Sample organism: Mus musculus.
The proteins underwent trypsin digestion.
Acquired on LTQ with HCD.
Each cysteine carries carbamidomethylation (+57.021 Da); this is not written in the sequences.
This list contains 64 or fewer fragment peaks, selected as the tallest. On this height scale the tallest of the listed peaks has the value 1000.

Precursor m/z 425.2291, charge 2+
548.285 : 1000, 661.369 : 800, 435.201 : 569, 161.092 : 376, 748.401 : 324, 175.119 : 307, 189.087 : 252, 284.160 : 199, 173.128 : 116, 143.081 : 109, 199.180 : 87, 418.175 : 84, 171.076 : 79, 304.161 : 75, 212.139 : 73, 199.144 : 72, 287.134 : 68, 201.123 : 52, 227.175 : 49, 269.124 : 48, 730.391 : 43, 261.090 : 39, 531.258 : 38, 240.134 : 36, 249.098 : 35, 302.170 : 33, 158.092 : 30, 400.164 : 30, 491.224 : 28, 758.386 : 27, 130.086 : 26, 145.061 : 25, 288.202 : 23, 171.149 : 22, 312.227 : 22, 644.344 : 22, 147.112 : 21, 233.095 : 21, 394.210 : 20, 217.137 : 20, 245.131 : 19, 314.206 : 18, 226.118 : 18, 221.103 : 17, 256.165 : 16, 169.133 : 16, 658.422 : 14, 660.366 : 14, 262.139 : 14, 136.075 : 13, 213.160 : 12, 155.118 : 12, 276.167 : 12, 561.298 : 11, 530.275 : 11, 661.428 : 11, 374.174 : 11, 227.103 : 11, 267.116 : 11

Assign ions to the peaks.
147.112: y1 +K
548.285: y4 +QCL
661.369: y5 +I
748.401: y6 +S
189.087: b2 +TS
302.170: b3 +I
130.086: y1-NH3
530.275: y4-H2O
531.258: y4-NH3
644.344: y5-NH3
730.391: y6-H2O
171.076: b2-H2O
284.160: b3-H2O
161.092: a2
173.128: internal-SI-CO
201.123: internal-SI

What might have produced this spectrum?
- TSIQCLK	95%

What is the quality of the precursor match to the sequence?
Theoretical m/z 425.2286; mass error +1.2 ppm.